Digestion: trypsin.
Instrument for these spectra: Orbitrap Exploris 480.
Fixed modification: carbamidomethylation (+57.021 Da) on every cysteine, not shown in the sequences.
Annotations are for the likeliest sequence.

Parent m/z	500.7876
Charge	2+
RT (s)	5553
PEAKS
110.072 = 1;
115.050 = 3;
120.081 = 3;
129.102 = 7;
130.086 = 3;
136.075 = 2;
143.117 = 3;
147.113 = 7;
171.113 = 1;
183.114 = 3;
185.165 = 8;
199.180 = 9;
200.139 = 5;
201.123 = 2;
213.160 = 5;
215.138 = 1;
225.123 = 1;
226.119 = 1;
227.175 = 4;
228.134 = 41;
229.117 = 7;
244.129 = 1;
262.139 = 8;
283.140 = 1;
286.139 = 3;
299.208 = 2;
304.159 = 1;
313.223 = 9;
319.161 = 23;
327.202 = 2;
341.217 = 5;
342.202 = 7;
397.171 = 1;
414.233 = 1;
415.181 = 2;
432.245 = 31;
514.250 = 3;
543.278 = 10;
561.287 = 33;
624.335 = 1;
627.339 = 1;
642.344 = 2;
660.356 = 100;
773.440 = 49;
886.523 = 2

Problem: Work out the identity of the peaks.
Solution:
* 147.113 = y1 +K
* 262.139 = y2 +D
* 319.161 = y3 +G
* 432.245 = y4 +L
* 561.287 = y5 +E
* 660.356 = y6 +V
* 773.440 = y7 +I
* 886.523 = y8 +L
* 115.050 = b2 +GG
* 228.134 = b3 +L
* 341.217 = b4 +I
* 129.102 = y1-H2O
* 130.086 = y1-NH3
* 244.129 = y2-H2O
* 414.233 = y4-H2O
* 543.278 = y5-H2O
* 642.344 = y6-H2O
* 200.139 = a3
* 313.223 = a4
* 143.117 = GL-CO internal
* 171.113 = GL internal
* 185.165 = IV-CO internal
* 199.180 = LI-CO internal
* 201.123 = VE-CO internal
* 213.160 = IV internal
* 227.175 = LI internal
* 229.117 = VE internal
* 286.139 = LGD internal
* 342.202 = IVE internal
* 415.181 = ELGD internal

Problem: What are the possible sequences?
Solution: GGLIVELGDK
Certainty: near certain, 99%

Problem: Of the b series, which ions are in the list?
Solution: b2, b3 and b4.

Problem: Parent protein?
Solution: ATP synthase subunit 5, mitochondrial (ATP5, P09457), residues 182 to 191.

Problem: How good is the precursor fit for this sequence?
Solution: From the calculated m/z, 500.7873, an error of +0.6 ppm follows.